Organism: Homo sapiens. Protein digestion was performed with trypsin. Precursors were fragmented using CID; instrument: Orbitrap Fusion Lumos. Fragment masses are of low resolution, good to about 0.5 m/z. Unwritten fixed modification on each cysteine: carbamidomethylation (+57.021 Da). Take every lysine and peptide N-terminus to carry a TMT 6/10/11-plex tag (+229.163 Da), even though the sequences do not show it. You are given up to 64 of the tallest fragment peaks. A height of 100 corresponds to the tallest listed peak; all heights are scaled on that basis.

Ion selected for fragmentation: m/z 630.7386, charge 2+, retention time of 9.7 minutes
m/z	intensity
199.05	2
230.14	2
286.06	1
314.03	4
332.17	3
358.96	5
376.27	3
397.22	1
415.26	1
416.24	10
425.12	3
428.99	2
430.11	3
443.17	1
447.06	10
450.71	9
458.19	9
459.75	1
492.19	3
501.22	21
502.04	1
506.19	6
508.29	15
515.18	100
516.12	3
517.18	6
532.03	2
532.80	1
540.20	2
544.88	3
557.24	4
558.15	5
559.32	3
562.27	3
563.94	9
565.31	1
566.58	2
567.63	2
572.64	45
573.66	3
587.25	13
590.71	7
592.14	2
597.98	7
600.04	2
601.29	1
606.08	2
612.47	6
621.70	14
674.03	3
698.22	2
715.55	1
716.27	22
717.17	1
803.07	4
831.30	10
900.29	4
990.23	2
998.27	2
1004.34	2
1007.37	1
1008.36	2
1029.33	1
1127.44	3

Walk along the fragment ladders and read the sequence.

The precursor has m/z 630.7386 and charge 2+, which gives a neutral mass of 1259.463 Da.

b series read N-terminus first; origin at a proton (1.007):
b2 458.19: +457.18 = tentatively D + L/I, or E + V, or M + P, or N + N, after taking off the terminal +229.16, order unknown
b3 587.25: +129.06 = E
b4 716.27: +129.02 = E
b5 831.30: +115.03 = D
b(n) 998.27: +166.97 = an unresolved gap
b(n) 1127.44: +129.17 = E
MH+ less water exceeds the last b ion by 115.02, corresponding to D

Combined: {457.18}EED{166.97}ED. These steps give only the mass of each gap.

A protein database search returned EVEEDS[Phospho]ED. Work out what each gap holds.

[TMT6plex]-EV weighs 457.274, for the gap of 457.18.
S[Phospho] weighs 166.998, for the gap of 166.97.
Calculated mass 1259.465 Da; observed 1259.463 Da.

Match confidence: confident
Peak identities:
515.18	b_7-H3PO4++
716.27	b_4
621.70	parent-H2O++
587.25	b_3
831.30	b_5
447.06	y_4-H3PO4
458.19	b_2
900.29	b_6-H3PO4
803.07	y_6
674.03	y_5
1127.44	b_7
332.17	y_3-H3PO4
998.27	b_6
717.17	b_4 M+1
1029.33	b_7-H3PO4